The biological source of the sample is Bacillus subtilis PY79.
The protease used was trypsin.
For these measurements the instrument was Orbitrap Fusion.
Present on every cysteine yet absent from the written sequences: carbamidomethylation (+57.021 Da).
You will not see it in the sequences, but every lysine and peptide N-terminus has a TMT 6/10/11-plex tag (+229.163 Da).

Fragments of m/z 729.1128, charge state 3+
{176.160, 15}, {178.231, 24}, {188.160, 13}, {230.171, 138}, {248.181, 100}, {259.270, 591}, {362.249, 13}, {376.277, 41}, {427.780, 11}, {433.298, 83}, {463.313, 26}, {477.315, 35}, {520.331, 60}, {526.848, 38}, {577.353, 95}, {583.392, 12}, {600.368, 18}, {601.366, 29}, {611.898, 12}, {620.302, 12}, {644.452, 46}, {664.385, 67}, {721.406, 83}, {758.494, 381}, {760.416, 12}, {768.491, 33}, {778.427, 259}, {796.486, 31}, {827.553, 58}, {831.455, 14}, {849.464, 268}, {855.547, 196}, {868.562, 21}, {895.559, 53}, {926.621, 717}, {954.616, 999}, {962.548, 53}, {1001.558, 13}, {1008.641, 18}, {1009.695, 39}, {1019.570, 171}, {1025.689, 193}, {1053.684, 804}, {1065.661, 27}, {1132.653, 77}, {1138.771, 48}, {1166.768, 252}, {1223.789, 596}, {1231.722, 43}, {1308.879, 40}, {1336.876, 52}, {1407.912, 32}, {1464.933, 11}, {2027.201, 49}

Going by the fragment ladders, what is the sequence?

The precursor, m/z 729.1128 with charge state 3+, has neutral mass 2184.317 Da.

y series, reading in from the C-terminus, initial value water plus a proton (19.018):
y1 376.277: +357.259 = K(+229.16)
y2 433.298: +57.021 = G
y3 520.331: +87.033 = S
y4 577.353: +57.022 = G
y5 664.385: +87.032 = S
y6 721.406: +57.021 = G
y7 778.427: +57.021 = G
y8 849.464: +71.037 = A
y9 962.548: +113.084 = L/I
y10 1019.570: +57.022 = G
y11 1132.653: +113.083 = L/I
y12 1231.722: +99.069 = V
Whole peptide (MH+) minus the last y ion: 953.60 = an open gap

b series (read from the N-terminus; start 1.007, a proton):
b2 644.452: +643.445 = a gap, perhaps G + K(+229.16), after taking off the terminal +229.16
b3 758.494: +114.042 = N
b4 855.547: +97.053 = P
b5 954.616: +99.069 = V
b6 1053.684: +99.068 = V
b7 1166.768: +113.084 = L/I
b8 1223.789: +57.021 = G
b9 1336.876: +113.087 = L/I
b10 1407.912: +71.036 = A
b11 1464.933: +57.021 = G

Sequence with mass gaps: {643.445}NPVVLGLAGGSGSGK. Each L may be isoleucine.

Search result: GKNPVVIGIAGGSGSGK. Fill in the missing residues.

(+229.16)-GK(+229.16) accounts for the 643.445 gap (calc. 643.442).
Total: 2184.320 Da calculated, 2184.317 Da from the precursor.

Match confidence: 99%
Annotated peaks:
230.171  tag ion
376.277  y1+
433.298  y2+
520.331  y3+
577.353  y4+
644.452  b2+
664.385  y5+
721.406  y6+
758.494  b3+
760.416  y7-H2O+
778.427  y7+
796.486  b13-NH3++
827.553  a4+
831.455  y8-H2O+
849.464  y8+
855.547  b4+
926.621  a5+
954.616  b5+
962.548  y9+
1001.558  y10-H2O+
1019.570  y10+
1025.689  a6+
1053.684  b6+
1132.653  y11+
1138.771  a7+
1166.768  b7+
1223.789  b8+
1231.722  y12+
1308.879  a9+
1336.876  b9+
1407.912  b10+
1464.933  b11+